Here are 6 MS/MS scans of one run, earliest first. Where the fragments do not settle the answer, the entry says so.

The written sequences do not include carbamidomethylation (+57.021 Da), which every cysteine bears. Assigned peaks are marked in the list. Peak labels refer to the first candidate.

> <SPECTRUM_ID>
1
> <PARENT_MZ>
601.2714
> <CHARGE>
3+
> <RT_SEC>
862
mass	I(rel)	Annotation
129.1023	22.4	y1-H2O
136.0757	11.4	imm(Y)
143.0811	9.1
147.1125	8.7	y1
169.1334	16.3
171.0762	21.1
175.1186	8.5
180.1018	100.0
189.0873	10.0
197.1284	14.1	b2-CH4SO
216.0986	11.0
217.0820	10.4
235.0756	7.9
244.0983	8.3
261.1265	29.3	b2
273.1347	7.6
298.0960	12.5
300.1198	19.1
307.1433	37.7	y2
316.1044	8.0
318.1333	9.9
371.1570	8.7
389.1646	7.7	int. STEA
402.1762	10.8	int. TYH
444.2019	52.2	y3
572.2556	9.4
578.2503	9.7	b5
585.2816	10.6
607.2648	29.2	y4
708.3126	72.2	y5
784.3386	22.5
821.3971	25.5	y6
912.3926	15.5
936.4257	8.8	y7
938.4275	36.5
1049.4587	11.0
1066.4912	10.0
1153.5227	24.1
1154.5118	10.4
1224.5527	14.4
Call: LM(ox)STEASQN(deam)ITYHCK with an M+2 precursor
Certainty: good, 90%
Calculated mass: 1798.7866 Da
Bonds covered: 9 of 14
From protein: Collagen alpha-1(I) chain (COL1A1, P02452)
Position in protein: 1357-1371

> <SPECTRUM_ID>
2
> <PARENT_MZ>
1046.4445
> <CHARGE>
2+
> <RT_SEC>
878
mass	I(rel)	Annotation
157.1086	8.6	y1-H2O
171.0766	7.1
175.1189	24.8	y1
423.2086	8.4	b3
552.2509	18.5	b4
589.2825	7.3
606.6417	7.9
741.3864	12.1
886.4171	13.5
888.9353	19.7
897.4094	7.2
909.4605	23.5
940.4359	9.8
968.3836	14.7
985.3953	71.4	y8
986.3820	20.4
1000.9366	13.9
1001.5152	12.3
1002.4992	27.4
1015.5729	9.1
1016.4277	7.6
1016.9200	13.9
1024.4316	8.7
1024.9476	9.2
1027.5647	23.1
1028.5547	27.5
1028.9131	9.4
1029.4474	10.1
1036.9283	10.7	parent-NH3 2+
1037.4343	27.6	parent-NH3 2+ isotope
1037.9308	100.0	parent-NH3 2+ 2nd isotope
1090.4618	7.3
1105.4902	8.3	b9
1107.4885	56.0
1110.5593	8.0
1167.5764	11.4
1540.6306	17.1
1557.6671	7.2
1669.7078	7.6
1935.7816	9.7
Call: RHEEGHMLN(deam)CTCFGQGR with an M+2 precursor
Certainty: tentative, 60%
Other candidates: something else, tentative, 40%

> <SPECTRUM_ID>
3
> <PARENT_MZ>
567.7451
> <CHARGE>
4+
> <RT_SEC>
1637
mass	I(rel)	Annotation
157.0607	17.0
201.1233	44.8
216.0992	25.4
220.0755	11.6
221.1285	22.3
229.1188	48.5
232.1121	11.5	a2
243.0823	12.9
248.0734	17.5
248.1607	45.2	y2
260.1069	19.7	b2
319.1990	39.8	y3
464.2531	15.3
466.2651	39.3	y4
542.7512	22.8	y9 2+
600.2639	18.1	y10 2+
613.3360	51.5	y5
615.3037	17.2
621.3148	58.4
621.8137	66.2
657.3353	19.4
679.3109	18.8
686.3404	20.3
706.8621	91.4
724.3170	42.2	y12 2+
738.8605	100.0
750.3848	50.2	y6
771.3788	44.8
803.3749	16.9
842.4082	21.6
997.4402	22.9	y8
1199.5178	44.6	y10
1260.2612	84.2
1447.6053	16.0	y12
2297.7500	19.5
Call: VCSNDN(deam)KTFDSSCHFFATK with an M+2 precursor
Certainty: tentative, 45%
Other candidates: VCSN(deam)DNKTFDSSCHFFATK with an M+2 precursor, tentative, 40%
From protein: SPARC (SPARC, P09486)
Position in protein: 111-129

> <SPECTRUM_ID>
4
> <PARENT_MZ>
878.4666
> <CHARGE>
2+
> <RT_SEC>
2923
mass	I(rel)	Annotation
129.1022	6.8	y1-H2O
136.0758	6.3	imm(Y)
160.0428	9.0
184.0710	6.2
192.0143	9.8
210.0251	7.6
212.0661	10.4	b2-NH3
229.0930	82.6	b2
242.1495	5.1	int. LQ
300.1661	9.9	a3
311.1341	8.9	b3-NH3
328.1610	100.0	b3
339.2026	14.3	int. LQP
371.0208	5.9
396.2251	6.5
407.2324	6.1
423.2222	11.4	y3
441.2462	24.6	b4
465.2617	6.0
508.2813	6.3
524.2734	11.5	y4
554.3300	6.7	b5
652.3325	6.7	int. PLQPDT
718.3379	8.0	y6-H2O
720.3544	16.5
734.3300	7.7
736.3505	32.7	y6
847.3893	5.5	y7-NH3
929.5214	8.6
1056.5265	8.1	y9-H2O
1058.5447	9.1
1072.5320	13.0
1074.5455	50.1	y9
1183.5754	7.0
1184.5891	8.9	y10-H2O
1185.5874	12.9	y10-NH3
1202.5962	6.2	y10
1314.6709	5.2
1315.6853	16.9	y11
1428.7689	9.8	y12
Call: NNVILQPLQPDTP(ox)YK
Certainty: tentative, 60%
Other candidates: NNVILQPLQP(ox)DTPYK, speculative, 15%; something else, speculative, 25%

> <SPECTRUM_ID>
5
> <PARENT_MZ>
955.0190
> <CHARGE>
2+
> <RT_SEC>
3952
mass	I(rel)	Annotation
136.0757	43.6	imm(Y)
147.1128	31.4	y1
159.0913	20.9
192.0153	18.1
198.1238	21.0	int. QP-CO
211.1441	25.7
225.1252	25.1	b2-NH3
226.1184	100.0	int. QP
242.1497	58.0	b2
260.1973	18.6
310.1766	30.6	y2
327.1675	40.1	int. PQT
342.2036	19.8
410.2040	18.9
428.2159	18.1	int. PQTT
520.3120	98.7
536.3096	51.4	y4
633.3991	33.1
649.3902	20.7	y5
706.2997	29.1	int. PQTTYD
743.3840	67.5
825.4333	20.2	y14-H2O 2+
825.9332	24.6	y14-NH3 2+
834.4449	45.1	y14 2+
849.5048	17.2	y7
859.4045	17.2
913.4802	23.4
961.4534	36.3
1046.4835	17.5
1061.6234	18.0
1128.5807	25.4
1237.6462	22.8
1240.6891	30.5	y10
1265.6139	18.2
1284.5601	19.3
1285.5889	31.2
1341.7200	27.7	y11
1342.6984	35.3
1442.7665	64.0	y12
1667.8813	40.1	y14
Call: LQPQTTYDITVLP(ox)IYK
Certainty: fair, 65%
Other candidates: something else, speculative, 35%

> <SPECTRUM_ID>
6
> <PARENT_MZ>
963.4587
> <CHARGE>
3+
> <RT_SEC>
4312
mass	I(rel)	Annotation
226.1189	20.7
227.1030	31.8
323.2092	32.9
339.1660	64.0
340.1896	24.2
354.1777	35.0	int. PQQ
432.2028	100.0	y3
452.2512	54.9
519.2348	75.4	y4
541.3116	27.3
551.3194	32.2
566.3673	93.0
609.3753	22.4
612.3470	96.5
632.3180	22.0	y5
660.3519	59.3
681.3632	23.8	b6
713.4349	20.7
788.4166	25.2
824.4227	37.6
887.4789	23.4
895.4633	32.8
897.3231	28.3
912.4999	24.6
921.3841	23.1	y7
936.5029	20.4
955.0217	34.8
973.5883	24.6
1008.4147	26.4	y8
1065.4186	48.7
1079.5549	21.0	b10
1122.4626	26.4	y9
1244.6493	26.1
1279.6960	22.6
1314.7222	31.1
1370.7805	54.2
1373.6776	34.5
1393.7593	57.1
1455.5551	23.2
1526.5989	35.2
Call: VDIPQQPMGIIAVANDTNSCELSPCR with an M+3 precursor
Certainty: fair, 80%
Other candidates: VDIPQQPMGIIAVAN(deam)DTNSCELSPCR with an M+2 precursor, speculative, 5%
From protein: Prolow-density lipoprotein receptor-related protein 1 (LRP1, Q07954)
Position in protein: 2458-2483

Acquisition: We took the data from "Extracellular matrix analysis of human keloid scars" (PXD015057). Taxon: Homo sapiens. The sample: material: dermis (de-epithelialized skin); extract: 0.5 M sodium chloride (loosely bound ECM fraction). Enzyme: trypsin. Instrument of acquisition: Q Exactive.